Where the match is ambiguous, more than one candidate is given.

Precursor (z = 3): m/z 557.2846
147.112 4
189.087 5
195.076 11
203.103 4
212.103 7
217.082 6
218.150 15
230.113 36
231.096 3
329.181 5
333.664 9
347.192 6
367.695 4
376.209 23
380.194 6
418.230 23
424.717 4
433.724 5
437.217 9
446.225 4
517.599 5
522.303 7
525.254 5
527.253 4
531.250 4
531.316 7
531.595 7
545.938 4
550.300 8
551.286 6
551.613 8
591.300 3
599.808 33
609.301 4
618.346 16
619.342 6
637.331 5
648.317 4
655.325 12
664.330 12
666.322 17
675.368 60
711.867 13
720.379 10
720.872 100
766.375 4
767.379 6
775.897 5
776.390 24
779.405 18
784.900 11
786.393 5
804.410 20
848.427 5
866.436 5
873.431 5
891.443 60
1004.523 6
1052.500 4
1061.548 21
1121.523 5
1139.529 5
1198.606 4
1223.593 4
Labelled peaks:
- y1 +K, 147.11
- y2 +A, 218.15
- y3 +Q[Deamidated], 347.19
- y4 +A, 418.23
- y5 +L, 531.32
- y6 +S, 618.35
- y7 +G, 675.37
- y8 +E, 804.41
- y9 +S, 891.44
- y9^2, 446.23
- y10 +I, 1004.52
- y11 +G, 1061.55
- y12 +H, 1198.61
- y12^2, 599.81
- y13^2 +Q[Deamidated], 664.33
- y14^2 +I, 720.87
- y15^2 +Q, 784.90
- b2 +TQ, 230.11
- b5 +IQ[Deamidated]H, 609.30
- b6 +G, 666.32
- b6^2, 333.66
- b7 +I, 779.41
- b8 +S, 866.44
- b8^2, 433.72
- b10 +EG, 1052.50
- b11 +S, 1139.53
- y7-18^2, 329.18
- y8-18, 786.39
- y9-18, 873.43
- y9-18^2, 437.22
- y13-18^2, 655.33
- y14-18^2, 711.87
- y15-18^2, 775.90
- y15-17^2, 776.39
- b2-18, 212.10
- b8-18, 848.43
- b8-18^2, 424.72
- b11-18, 1121.52
- precursor-18^3, 551.29
- precursor-17^3, 551.61
- SE-28 internal, 189.09
- SE internal, 217.08
- IQ[Deamidated]H internal, 380.19
Top candidate: TQIQ[Deamidated]HGISEGSLAQ[Deamidated]AK
Confidence: confident
Mods: deamidation on Q4 and deamidation on Q14
Formula: C70H116N20O27
Calculated mass: 1668.8319 Da
Mass error: +0.1 ppm
Explained intensity: 83%
Cleavages seen: 15 of 15
Protein match: Serine/threonine phosphatase stp (stp2, A0A0D8FTE3)
Protein positions: 356-371
Species: Ferrimicrobium acidiphilum
Measured neutral mass: 1668.832 Da

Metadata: Species: Ferrimicrobium acidiphilum DSM 19497. Conditions of this sample: strain: DSM 19497; material: cells. Peptides were generated by digestion with trypsin. Recorded with HCD fragmentation (instrument: Orbitrap Fusion).